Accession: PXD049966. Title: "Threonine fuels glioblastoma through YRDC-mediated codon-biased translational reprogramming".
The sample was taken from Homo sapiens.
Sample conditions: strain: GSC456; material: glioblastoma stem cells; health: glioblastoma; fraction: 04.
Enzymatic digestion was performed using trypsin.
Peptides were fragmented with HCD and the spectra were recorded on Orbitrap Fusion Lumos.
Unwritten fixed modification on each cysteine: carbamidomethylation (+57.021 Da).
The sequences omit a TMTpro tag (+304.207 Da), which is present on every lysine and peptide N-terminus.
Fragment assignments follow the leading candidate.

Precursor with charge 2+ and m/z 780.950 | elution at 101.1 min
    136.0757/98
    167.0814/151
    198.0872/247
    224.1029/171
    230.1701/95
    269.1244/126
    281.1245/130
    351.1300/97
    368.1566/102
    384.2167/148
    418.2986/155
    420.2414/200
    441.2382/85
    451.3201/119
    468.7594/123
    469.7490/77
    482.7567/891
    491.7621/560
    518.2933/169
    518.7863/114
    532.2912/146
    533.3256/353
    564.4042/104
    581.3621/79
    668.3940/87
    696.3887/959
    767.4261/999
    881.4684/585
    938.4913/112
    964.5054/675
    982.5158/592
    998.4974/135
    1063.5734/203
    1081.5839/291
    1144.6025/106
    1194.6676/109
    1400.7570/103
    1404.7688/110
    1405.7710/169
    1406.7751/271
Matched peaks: immonium Y at 136.0757, b1 at 418.2986, y1 at 451.3201, b5-NH3++ at 482.7567, b2 at 581.3621, a3 at 668.3940, b3 at 696.3887, b5-NH3 at 964.5054
Best candidate: IYDREEK [35%]; or LYWDDLK [20%]
Observed mass: 1559.885 Da